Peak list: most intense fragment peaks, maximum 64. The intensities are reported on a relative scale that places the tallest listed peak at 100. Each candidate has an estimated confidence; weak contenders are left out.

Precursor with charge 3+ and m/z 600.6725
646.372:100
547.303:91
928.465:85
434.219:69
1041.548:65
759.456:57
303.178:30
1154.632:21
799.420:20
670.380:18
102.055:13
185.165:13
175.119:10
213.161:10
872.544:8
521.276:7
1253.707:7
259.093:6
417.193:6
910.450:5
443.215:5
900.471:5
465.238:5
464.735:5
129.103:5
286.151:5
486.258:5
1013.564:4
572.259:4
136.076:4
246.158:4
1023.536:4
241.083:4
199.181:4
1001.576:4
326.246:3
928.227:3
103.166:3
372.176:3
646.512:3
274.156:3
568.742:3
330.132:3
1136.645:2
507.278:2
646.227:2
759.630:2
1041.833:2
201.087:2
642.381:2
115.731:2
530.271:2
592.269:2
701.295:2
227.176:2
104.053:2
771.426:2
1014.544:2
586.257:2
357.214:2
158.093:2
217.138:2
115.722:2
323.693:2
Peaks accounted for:
175.12: y1+ +R
246.16: y2+ +A
303.18: y3+ +G
434.22: y4+ +M
547.30: y5+ +L
274.16: y5++
646.37: y6+ +V
323.69: y6++
759.46: y7+ +I
872.54: y8+ +I
1001.58: y9+ +E
357.21: b3+ +KVE
486.26: b4+ +E
670.38: b6+ +LA
799.42: b7+ +E
928.47: b8+ +E
464.74: b8++
1041.55: b9+ +I
521.28: b9++
1154.63: b10+ +I
1253.71: b11+ +V
158.09: y1-NH3+
286.15: y3-NH3+
417.19: y4-NH3+
530.27: y5-NH3+
910.45: b8-H2O+
1023.54: b9-H2O+
642.38: a6+
771.43: a7+
900.47: a8+
185.17: IV-CO internal
199.18: II-CO internal
201.09: AE internal
213.16: IV internal
227.18: II internal
241.08: EE-H2O internal
259.09: EE internal
326.25: IIV internal
330.13: AEE internal
372.18: EEL internal
443.22: EELA internal
102.06: E immonium
104.05: M immonium
465.24: b8++ iso1
Candidate sequences:
1. KVEELAEEIIVLMGAR: 99%
Mods: none | Formula: C79H138N20O25S | Precursor mass error: +5.2 ppm | Intensity explained: 93% | Cleavages seen: 12 of 15 | Organism: Methanococcus maripaludis | Measured neutral mass: 1798.996 Da | Order not fixed by the main ion series: K1-E3, L5-A6

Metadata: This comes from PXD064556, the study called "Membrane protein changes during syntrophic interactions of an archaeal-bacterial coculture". The study's record names Nitratidesulfovibrio vulgaris str. Hildenborough and Methanococcus maripaludis S2. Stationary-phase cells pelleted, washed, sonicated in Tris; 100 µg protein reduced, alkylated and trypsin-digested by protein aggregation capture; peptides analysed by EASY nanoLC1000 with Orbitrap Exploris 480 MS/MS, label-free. Sample details: treatment: monoculture; material: whole cells; medium: CCMA medium, anaerobic, 37 °C; time: stationary phase. The proteins were cleaved with trypsin. For these measurements the instrument was Orbitrap Exploris 480 and fragmentation was done by HCD.